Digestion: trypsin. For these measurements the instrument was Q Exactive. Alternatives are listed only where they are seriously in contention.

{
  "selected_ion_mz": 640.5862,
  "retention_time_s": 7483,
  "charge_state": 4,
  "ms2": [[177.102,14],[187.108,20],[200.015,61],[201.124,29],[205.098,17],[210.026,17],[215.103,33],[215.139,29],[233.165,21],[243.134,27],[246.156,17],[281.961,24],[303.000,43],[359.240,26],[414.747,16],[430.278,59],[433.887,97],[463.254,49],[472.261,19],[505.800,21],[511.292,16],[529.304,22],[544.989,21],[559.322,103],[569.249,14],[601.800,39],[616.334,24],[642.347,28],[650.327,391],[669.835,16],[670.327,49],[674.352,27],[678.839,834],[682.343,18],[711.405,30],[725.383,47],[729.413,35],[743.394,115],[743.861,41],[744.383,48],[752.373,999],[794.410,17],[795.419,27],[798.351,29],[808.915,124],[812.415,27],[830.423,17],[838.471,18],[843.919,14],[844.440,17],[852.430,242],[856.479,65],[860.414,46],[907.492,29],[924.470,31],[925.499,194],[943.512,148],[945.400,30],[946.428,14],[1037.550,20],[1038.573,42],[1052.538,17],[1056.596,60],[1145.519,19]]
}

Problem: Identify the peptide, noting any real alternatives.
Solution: VDLKGETLSIFGPWRGEDEALAR
Probability correct: 99%
Close rivals: -

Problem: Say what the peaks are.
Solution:
y2: 246.156
y3: 359.240
y4: 430.278
y5: 559.322
y6: 674.352
y8: 860.414
y10^2: 601.800
y11^2: 650.327
y11^3: 433.887
y12^2: 678.839
y13^2: 752.373
y14^2: 808.915
y15^2: 852.430
y19^2: 1052.538
b2: 215.103
b6: 642.347
b7: 743.394
b8: 856.479
b9: 943.512
b9^2: 472.261
b10: 1056.596
y12-18^2: 669.835
y12-17^2: 670.327
y13-17^2: 743.861
y15-17^2: 843.919
b7-18: 725.383
b8-18: 838.471
b9-18: 925.499
b9-18^2: 463.254
a2: 187.108
int(FG-28): 177.102
int(LS): 201.124
int(FG): 205.098
int(TL): 215.139

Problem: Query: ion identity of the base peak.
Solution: Ion: y13^2. m/z: 752.373. Corresponds to the last 13 residues (FGPWRGEDEALAR), charge 2+.